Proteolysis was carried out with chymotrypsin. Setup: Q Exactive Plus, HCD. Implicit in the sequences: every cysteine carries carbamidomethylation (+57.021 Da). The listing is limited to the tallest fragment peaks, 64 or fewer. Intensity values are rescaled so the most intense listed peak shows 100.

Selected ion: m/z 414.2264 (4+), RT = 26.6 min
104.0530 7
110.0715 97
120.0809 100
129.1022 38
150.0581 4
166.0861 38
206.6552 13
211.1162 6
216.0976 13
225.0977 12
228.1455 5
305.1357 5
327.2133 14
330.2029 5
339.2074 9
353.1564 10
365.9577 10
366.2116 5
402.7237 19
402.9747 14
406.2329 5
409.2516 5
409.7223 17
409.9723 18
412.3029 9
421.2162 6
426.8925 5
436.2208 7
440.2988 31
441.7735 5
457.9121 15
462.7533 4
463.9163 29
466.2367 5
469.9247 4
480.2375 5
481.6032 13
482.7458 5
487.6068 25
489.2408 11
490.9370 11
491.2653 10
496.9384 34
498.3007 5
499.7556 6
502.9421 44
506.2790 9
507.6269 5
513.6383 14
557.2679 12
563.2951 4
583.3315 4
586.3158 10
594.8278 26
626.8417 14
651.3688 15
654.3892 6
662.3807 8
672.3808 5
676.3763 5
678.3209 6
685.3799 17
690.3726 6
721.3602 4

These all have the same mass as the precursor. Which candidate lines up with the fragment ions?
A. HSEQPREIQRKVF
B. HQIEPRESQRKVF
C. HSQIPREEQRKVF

C. The b and y ions that match come to 8 for A, 7 for B and 13 for C.

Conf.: very high
Peak annotations:
- y1+, 166.0861
- y5++, 339.2074
- y9++, 594.8278
- y10++, 651.3688
- y12+++, 506.2790
- b2+, 225.0977
- b3+, 353.1564
- b4+, 466.2367
- b5+, 563.2951
- b8++, 489.2408
- b10+++, 421.2162
- b11+++, 463.9163
- b12+++, 496.9384
- y9-NH3++, 586.3158
- b8-H2O++, 480.2375
- p-H2O++++, 409.7223
- p-NH3++++, 409.9723
- int. SQ, 216.0976
- H immonium, 110.0715
- F immonium, 120.0809